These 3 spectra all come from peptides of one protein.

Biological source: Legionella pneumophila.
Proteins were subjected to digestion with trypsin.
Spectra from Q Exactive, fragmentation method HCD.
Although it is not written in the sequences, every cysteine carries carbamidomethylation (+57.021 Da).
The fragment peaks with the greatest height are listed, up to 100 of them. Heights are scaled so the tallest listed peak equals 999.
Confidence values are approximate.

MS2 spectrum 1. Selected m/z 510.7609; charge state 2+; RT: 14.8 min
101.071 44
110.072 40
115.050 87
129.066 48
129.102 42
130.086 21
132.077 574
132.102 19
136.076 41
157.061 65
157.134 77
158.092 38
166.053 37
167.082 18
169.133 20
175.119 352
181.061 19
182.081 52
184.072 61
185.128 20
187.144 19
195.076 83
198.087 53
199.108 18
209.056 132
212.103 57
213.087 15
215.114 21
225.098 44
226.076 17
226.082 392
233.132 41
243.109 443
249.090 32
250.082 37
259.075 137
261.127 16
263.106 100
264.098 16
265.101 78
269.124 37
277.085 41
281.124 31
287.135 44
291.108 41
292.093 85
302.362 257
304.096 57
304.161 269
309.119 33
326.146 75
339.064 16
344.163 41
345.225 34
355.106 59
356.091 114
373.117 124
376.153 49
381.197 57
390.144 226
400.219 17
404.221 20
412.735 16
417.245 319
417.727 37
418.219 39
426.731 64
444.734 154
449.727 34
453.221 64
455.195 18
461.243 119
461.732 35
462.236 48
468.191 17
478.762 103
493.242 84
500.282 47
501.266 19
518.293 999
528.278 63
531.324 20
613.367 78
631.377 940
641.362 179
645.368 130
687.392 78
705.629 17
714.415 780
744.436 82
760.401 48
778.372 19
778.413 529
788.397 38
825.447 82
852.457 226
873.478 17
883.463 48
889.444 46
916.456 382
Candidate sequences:
1. NQM(+15.99)ITIER | 0.99
Identified fragments:
| m/z | ion |
|---|---|
| 175.119 | y1 +R |
| 304.161 | y2 +E |
| 417.245 | y3 +I |
| 518.293 | y4 +T |
| 631.377 | y5 +I |
| 778.413 | y6 +M(+15.99) |
| 243.109 | b2 +NQ |
| 390.144 | b3 +M(+15.99) |
| 158.092 | y1-17 |
| 287.135 | y2-17 |
| 400.219 | y3-17 |
| 500.282 | y4-18 |
| 501.266 | y4-17 |
| 613.367 | y5-18 |
| 714.415 | y6-64 |
| 760.401 | y6-18 |
| 381.197 | y6-17^2 |
| 889.444 | y7-17 |
| 444.734 | y7-18^2 |
| 225.098 | b2-18 |
| 226.082 | b2-17 |
| 326.146 | b3-64 |
| 373.117 | b3-17 |
| 215.114 | a2 |
| 478.762 | p-64^2 |
| 233.132 | internal-M(+15.99)I-28 |
| 261.127 | internal-M(+15.99)I |
| 101.071 | Imm-Q |

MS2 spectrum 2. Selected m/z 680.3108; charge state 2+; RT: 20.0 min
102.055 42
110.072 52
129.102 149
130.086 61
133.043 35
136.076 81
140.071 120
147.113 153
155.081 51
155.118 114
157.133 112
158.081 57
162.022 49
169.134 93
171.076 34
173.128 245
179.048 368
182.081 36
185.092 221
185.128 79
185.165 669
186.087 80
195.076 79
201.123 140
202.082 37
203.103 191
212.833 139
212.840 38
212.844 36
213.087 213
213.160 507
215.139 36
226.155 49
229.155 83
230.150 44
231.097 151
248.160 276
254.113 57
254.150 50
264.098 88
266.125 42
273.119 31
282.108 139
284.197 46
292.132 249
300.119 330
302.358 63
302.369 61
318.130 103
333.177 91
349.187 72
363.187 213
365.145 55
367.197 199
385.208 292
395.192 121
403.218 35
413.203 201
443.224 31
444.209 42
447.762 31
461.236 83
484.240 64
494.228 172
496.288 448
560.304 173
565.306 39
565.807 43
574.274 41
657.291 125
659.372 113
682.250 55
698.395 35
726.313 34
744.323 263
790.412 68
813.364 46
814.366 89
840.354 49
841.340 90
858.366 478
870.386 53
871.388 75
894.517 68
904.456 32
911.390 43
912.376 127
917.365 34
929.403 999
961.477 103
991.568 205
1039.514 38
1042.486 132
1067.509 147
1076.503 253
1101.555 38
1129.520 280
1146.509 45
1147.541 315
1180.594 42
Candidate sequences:
1. ETSIANSYMDTK | 0.99
Identified fragments:
| m/z | ion |
|---|---|
| 147.113 | y1 +K |
| 248.160 | y2 +T |
| 363.187 | y3 +D |
| 494.228 | y4 +M |
| 657.291 | y5 +Y |
| 744.323 | y6 +S |
| 858.366 | y7 +N |
| 929.403 | y8 +A |
| 1042.486 | y9 +I |
| 1129.520 | y10 +S |
| 231.097 | b2 +ET |
| 318.130 | b3 +S |
| 129.102 | y1-18 |
| 130.086 | y1-17 |
| 230.150 | y2-18 |
| 726.313 | y6-18 |
| 840.354 | y7-18 |
| 841.340 | y7-17 |
| 911.390 | y8-18 |
| 912.376 | y8-17 |
| 213.087 | b2-18 |
| 300.119 | b3-18 |
| 413.203 | b4-18 |
| 484.240 | b5-18 |
| 102.055 | a1 |
| 203.103 | a2 |
| 273.119 | internal-ANS |
| 365.145 | internal-NSY |
| 136.076 | Imm-Y |

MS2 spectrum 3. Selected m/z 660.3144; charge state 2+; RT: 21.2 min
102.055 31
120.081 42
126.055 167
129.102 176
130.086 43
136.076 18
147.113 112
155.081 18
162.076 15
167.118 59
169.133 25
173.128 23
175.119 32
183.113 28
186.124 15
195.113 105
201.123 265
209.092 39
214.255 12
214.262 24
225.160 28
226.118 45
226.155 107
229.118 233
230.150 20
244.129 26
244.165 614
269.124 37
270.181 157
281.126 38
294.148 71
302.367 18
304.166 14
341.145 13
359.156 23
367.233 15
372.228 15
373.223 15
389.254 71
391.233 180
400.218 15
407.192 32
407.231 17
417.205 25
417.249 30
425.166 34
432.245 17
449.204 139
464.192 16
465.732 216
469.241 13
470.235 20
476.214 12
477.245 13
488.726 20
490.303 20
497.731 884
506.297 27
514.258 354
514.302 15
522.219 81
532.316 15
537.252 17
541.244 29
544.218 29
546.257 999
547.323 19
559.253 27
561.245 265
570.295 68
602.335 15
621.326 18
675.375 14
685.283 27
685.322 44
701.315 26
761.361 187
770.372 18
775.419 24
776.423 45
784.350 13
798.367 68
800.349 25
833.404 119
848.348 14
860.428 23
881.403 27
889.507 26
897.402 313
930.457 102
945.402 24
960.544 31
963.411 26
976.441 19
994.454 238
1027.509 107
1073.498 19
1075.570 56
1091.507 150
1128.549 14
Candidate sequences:
1. VEPPPDDYLM(+15.99)K | 0.99
Identified fragments:
| m/z | ion |
|---|---|
| 147.113 | y1 +K |
| 294.148 | y2 +M(+15.99) |
| 407.231 | y3 +L |
| 570.295 | y4 +Y |
| 685.322 | y5 +D |
| 800.349 | y6 +D |
| 897.402 | y7 +P |
| 449.204 | y7^2 |
| 994.454 | y8 +P |
| 497.731 | y8^2 |
| 1091.507 | y9 +P |
| 546.257 | y9^2 |
| 229.118 | b2 +VE |
| 129.102 | y1-18 |
| 130.086 | y1-17 |
| 230.150 | y2-64 |
| 506.297 | y4-64 |
| 621.326 | y5-64 |
| 833.404 | y7-64 |
| 417.205 | y7-64^2 |
| 930.457 | y8-64 |
| 976.441 | y8-18 |
| 465.732 | y8-64^2 |
| 488.726 | y8-18^2 |
| 1027.509 | y9-64 |
| 1073.498 | y9-18 |
| 514.258 | y9-64^2 |
| 537.252 | y9-18^2 |
| 201.123 | a2 |
| 167.118 | internal-PP-28 |
| 195.113 | internal-PP |
| 407.192 | internal-PPPD |
| 425.166 | internal-PPDD |
| 522.219 | internal-PPPDD |
| 685.283 | internal-PPPDDY |
| 701.315 | internal-PPDDYL |
| 102.055 | Imm-E |
| 136.076 | Imm-Y |

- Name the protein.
  Type 4 coupling protein DotL (dotL, Q5ZYC6).

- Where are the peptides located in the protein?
  ETSIANSYMDTK (524-535), VEPPPDDYLMK (590-600), NQMITIER (710-717).

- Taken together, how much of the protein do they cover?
  Together they cover 31 out of 783 residues (4%).